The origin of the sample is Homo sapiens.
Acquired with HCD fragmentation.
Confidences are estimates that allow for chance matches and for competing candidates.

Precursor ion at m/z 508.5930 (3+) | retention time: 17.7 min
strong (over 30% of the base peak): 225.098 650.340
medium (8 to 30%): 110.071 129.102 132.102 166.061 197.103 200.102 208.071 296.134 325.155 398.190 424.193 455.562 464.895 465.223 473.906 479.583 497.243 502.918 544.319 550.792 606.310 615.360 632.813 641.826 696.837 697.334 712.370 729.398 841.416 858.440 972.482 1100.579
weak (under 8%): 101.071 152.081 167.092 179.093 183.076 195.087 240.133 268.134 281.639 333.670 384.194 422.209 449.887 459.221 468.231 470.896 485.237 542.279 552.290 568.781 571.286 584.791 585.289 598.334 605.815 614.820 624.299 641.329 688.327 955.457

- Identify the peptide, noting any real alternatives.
  SHAQKNENARQQL
Reliability: firm

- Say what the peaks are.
  m/z 101.071: immonium Q
m/z 110.071: immonium H
m/z 132.102: y1
m/z 197.103: a2
m/z 200.102: int. AQ
m/z 225.098: b2
m/z 268.134: b5-NH3^2
m/z 296.134: b3
m/z 325.155: b6-NH3^2
m/z 333.670: b6^2
m/z 398.190: b7^2
m/z 424.193: b4
m/z 479.583: y12^3
m/z 502.918: precursor-NH3^3
m/z 542.279: y9-NH3^2
m/z 544.319: y4
m/z 550.792: y9^2
m/z 552.290: b5
m/z 568.781: b10^2
m/z 598.334: y5-NH3
m/z 605.815: y10-H2O^2
m/z 606.310: y10-NH3^2
m/z 614.820: y10^2
m/z 615.360: y5
m/z 624.299: b11-NH3^2
m/z 632.813: b11^2
m/z 641.329: y11-H2O^2
m/z 641.826: y11-NH3^2
m/z 650.340: y11^2
m/z 688.327: b12-NH3^2
m/z 696.837: b12^2
m/z 697.334: b12^2 iso1
m/z 712.370: y6-NH3
m/z 729.398: y6
m/z 841.416: y7-NH3
m/z 858.440: y7
m/z 955.457: y8-NH3
m/z 972.482: y8
m/z 1100.579: y9